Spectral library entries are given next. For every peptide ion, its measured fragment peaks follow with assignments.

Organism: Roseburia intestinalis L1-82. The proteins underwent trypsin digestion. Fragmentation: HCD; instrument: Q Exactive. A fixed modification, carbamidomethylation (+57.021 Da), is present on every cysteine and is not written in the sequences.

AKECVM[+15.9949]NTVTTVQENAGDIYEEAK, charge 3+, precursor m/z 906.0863
199.144 12
200.139 16 b2
201.123 12 y2-17
203.103 5 int TT
216.098 6 int NT
218.150 21 y2
228.134 11 int VQ
230.077 13
241.081 6
244.092 7 int EN
258.108 13 int QE
262.085 8 int M[+15.9949]N
262.151 7
272.123 6
284.160 11
286.139 11 int GDI
287.098 14
291.167 5
293.113 10 int YE
313.187 9
329.181 24 b3
345.123 5
347.192 15 y3
354.141 5 int QEN-18
355.124 13
357.177 6 int VQE
358.172 6
369.140 9
372.152 5 int QEN
376.193 15
386.167 18
401.167 6
426.161 6
428.212 6
440.216 5
444.192 5
458.223 7 y4-18
466.702 11 b8-18^2
468.209 12
475.262 11
475.707 18 b8^2
476.236 18 y4
485.235 14
502.240 7
511.245 7
515.210 6
516.240 8 b9-18^2
525.240 7 b9^2
545.239 6
556.309 5
584.305 7
588.281 11 b5
598.213 7
608.278 9
608.779 11
617.287 11 b11-18^2
639.298 32 y5
671.322 5 b6-64
671.382 38
674.801 9 y12-18^2
696.320 6
713.345 8
727.361 5
735.316 8 b6
752.381 22 y6
800.425 18
809.410 5
849.356 8 b7
867.407 11 y7
924.430 53 y8
929.467 12
932.398 8 b8-18
950.406 13 b8
986.489 100
995.466 22 y9
1032.461 6
1049.474 19 b9
1092.485 5 y10-17
1099.572 36
1109.509 31 y10
1150.522 8 b10
1210.604 6
1211.573 9
1220.549 8 y11-18
1221.541 8
1228.617 58
1233.557 14 b11-18
1238.552 31 y11
1251.577 8 b11
1327.688 7
1332.612 5
1333.593 6
1348.601 5 y12-18
1349.585 28 y12-17
1366.610 26 y12
1384.704 13
1465.678 5 y13
1499.731 10
1613.780 8
1667.775 6 y15
Confidence: very high

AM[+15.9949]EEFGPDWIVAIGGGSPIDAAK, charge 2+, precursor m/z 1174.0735
167.081 4
169.133 4
171.113 4 int VA
175.119 9
183.113 4
183.149 9 int PI-28
187.071 4 int DA
197.128 5
201.123 6 y2-17
202.053 12
211.144 6 int PI
212.103 6
213.087 12 int PD
215.139 6
218.150 7 y2
219.080 22 b2
226.119 4
227.102 4
228.134 4 int IGG
229.118 4 int ID
230.113 4
241.082 5 int EE-18
243.134 4
258.108 4 int DAA
259.092 10 int EE
270.108 11 int GPD
277.085 10 int M[+15.9949]E
284.124 10 b3-64
289.187 18 y3
298.176 4 int SPI
326.171 21 int PID
348.122 20 b3
359.172 4
371.170 4
388.149 6 int EEF-18
397.208 8 int PIDA
399.166 11 int PDW
404.214 22 y4
406.128 11 int M[+15.9949]EE
406.161 8 int EEF
413.165 7 b4-64
417.176 6 int FGPD
428.193 5
440.251 4
445.171 4
449.171 4 a4
456.187 6 int GPDW
459.154 4 b4-18
468.246 8 int PIDAA
477.164 20 b4
484.257 5
512.250 7 int PDWI
537.278 4
541.276 5
551.256 5
560.235 5 b5-64
566.257 4
569.272 6
575.261 4
584.267 5
596.238 5 a5
596.339 5 y6-18
611.319 5 int PDWIV
614.351 47 y6
617.258 6 b6-64
624.233 6 b5
637.290 6
655.306 5
681.256 5 b6
682.356 7 int PDWIVA
701.385 8 y7
708.333 4
716.340 5
726.340 6
739.377 4
758.406 12 y8
768.390 4
815.424 20 y9
839.421 4
854.435 5 y10-18
872.447 100 y10
878.438 4
985.531 37 y11
1038.558 4 y12-18
1056.568 57 y12
1079.405 4 b9
1080.411 5 b9+i
1091.511 11
1128.496 5 b10-64
1155.637 46 y13
1192.497 5 b10
1193.506 6 b10+i
1201.681 4
1268.721 17 y14
1362.594 5 b12
1454.803 12 y15
1666.881 18 y17
1723.903 19 y18
1870.969 6 y19
1871.980 10 y19+i
Confidence: very high

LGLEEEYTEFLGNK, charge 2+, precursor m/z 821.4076
120.081 47 F immonium
129.102 93 y1-18
130.086 15 y1-17
136.076 57 Y immonium
143.118 62 a2
147.113 39 y1
159.076 11
159.092 10
167.081 5
169.097 10
169.133 5
171.113 91 b2
173.128 11
175.119 19
183.113 8
183.149 13
185.092 5
185.129 9
185.165 10
186.124 10
187.072 8
187.144 11
195.076 8
197.128 11
199.108 5
201.123 23
207.113 5
209.092 5
213.087 21 int TE-18
214.119 11
215.139 40 int LE-28
225.124 10 int LE-18
226.118 20
228.134 8
229.118 13
230.114 5
231.098 26 int TE
233.165 8
235.108 13
237.123 5 int YT-28
239.175 19
241.082 29 int EE-18
243.134 58 int LE
244.093 5
244.128 17 y2-17
247.107 5 int YT-18
249.159 10
255.134 14
258.145 9
259.092 47 int EE
261.156 31 y2
265.118 10 int YT
277.119 9 int EF
283.140 19
284.197 47 b3
285.156 5 int LGN
293.113 5 int EY
300.155 49 int GLE
301.150 9 y3-17
318.159 5
318.177 100 y3
322.187 12
322.212 5
350.207 12
368.217 5
370.124 16 int EEE-18
372.176 14 int LEE
376.150 10 int EYT-18
378.166 22 int TEF
385.244 18 a4
388.135 13 int EEE
394.160 16 int EYT
395.229 9 b4-18
404.145 5 int EEY-18
411.187 9
413.240 14 b4
414.237 10 y4-17
422.156 5 int EEY
429.197 17 int GLEE
431.261 64 y4
433.208 5
487.182 17
505.192 19
541.228 5 int YTEF
542.282 9 b5
558.238 7
578.329 54 y5
616.228 11
634.239 10
707.372 38 y6
808.419 64 y7
971.482 70 y8
1082.513 14 y9-18
1100.526 53 y9
1193.544 5 b10-18
1211.553 15 b10
1229.570 80 y10
1340.602 19 y11-18
1358.608 46 y11
1528.719 17 y13
Confidence: very high

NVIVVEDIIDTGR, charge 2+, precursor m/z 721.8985
101.071 4
102.055 5 E immonium
103.054 1
104.053 1
110.072 7
112.087 1 R-17 immonium
113.058 2
115.087 1
116.071 1
120.081 27
124.066 2
127.087 6
129.066 2
129.102 17
130.086 3
136.076 15
141.102 10
143.118 3
147.113 5
155.081 2
157.134 2
158.092 2 y1-17
159.091 2
167.082 1
169.097 12
169.133 2
171.113 2
171.149 3 int VV-28
173.092 1
173.128 2
175.119 9 y1
183.077 1
183.113 2
183.149 1
185.092 1
185.128 1
185.165 16 int VI-28
186.088 1
186.124 100 a2
187.071 1
187.108 1
187.144 3
191.118 4
197.128 2
199.144 2 int VV
199.180 3 int II-28
200.103 2
200.139 2
201.123 6 int VE-28
204.134 4
207.113 2
212.103 2
213.160 14 int VI
214.118 96 b2
215.138 3
217.082 1 int DT
219.113 2
219.149 2
227.175 1 int II
228.134 2
229.118 5 int VE
230.113 2
232.140 4 y2
233.164 1
240.134 1
245.077 2 int ED
251.150 2
268.165 3
282.181 1
289.161 1
297.192 1
299.208 3 a3
309.192 3 b3-18
310.176 3 b3-17
312.228 3 int VIV
313.187 3
316.164 1 y3-17
327.202 47 b3
333.188 34 y3
344.145 3 int VED
389.181 2
409.244 1 b4-17
412.254 1
426.271 11 b4
431.189 2 y4-17
443.212 1 int VVED
448.215 8 y4
457.229 2 int VEDI
556.298 2
561.299 8 y5
603.320 2
674.383 16 y6
789.409 14 y7
820.381 2
900.443 2 y8-18
901.420 3 y8-17
918.452 23 y8
1017.520 41 y9
1116.589 42 y10
1229.673 25 y11
Confidence: very high